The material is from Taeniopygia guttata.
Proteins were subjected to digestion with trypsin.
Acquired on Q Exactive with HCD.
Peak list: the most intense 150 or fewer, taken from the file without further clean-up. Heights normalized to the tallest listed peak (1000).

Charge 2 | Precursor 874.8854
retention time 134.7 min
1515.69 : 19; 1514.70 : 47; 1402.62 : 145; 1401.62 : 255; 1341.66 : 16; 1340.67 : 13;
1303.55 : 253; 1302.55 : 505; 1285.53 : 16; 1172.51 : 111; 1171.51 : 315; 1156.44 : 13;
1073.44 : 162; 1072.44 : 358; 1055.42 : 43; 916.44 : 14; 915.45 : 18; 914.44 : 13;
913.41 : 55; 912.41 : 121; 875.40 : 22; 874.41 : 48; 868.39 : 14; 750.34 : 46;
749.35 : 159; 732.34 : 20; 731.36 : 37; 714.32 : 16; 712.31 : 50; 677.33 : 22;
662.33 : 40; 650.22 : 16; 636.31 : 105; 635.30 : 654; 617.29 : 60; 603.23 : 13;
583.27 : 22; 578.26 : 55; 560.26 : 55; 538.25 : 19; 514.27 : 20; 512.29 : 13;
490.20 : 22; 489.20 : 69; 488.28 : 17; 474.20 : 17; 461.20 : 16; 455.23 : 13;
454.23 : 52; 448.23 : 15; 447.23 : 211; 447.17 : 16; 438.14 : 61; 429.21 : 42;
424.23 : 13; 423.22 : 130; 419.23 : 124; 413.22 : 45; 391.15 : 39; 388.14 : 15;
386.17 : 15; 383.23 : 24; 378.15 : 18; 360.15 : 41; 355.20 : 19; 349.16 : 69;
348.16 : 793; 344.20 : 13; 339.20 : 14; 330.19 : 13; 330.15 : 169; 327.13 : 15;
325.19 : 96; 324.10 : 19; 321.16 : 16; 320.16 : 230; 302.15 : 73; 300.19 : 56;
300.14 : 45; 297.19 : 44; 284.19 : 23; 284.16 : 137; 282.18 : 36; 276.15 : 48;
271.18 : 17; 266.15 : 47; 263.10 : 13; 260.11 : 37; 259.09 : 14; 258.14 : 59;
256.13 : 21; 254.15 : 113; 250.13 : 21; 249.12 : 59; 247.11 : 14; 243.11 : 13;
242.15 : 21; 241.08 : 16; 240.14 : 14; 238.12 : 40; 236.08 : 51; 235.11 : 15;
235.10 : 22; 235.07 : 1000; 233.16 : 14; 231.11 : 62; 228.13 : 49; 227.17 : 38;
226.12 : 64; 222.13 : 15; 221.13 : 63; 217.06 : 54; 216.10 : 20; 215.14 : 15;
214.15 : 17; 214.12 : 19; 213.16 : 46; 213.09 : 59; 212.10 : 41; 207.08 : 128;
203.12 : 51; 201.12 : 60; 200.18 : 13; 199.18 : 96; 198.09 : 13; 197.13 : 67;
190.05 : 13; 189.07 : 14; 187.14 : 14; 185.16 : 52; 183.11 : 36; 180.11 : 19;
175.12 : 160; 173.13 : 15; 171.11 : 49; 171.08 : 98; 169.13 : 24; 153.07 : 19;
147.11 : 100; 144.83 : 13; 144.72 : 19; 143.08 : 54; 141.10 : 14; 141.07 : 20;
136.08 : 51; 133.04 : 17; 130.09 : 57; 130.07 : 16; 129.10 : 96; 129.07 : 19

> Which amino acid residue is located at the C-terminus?
Lysine [K].

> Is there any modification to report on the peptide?
Reportable modification: yes; oxidation on M1 and carbamidomethylation on C7.

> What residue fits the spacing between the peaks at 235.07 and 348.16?
Peak-to-peak difference 113.09; matches leucine or isoleucine (L/I), residue mass 113.08.

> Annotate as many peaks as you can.
129.10 = y_1-18, 130.09 = y_1-17, 133.04 = C(cam) immonium, 136.08 = Y immonium, 147.11 = y_1, 171.08 = b_2-64, 173.13 = int(SL-28), 183.11 = int(SL-18), 185.16 = int(LV-28), 201.12 = int(SL), 203.12 = int(VM-28), 207.08 = a_2, 212.10 = int(NP), 213.09 = int(PD), 213.16 = int(LV), 217.06 = b_2-18, 231.11 = int(VM), 235.07 = b_2, 236.08 = b_2 iso1, 258.14 = y_2-18, 260.11 = int(VC[Carbamidomethyl]), 263.10 = int(DF), 276.15 = y_2, 282.18 = int(SLV-18), 284.16 = b_3-64, 300.19 = int(SLV), 320.16 = a_3, 321.16 = a_3 iso1, 324.10 = int(C[Carbamidomethyl]Y), 327.13 = int(NPD), 330.15 = b_3-18, 330.19 = int(VMV), 344.20 = int(LVM), 348.16 = b_3, 349.16 = b_3 iso1, 360.15 = int(PDF), 383.23 = b_4-64, 391.15 = int(MVC[Carbamidomethyl]), 419.23 = a_4, 423.22 = y_3, 424.23 = y_3 iso1, 429.21 = b_4-18, 438.14 = int(C[Carbamidomethyl]YN), 447.23 = b_4, 448.23 = b_4 iso1, 474.20 = int(NPDF), 489.20 = int(PDFE), 490.20 = int(PDFE) iso1, 514.27 = b_5-64, 538.25 = y_4, 560.26 = b_5-18, 578.26 = b_5, 617.29 = y_5-18, 635.30 = y_5, 636.31 = y_5 iso1, 749.35 = y_6, 912.41 = y_7, 913.41 = y_7 iso1, 1055.42 = y_8-17, 1072.44 = y_8, 1073.44 = y_8 iso1, 1171.51 = y_9, 1172.51 = y_9 iso1, 1285.53 = y_10-17, 1302.55 = y_10, 1303.55 = y_10 iso1, 1401.62 = y_11, 1402.62 = y_11 iso1, 1514.70 = y_12, 1515.69 = y_12 iso1

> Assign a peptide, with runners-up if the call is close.
M[Oxidation]SLVMVC[Carbamidomethyl]YNPDFEK (firm, 99%)

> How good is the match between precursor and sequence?
That is an error of -3.3 ppm, since the calculated m/z is 874.8883.

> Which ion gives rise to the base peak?
m/z 235.07 = b_2; the first 2 residues (MS), charge 1+.

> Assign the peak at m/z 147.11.
Peak m/z 147.11 -> y_1: the last residue (K), charge 1+.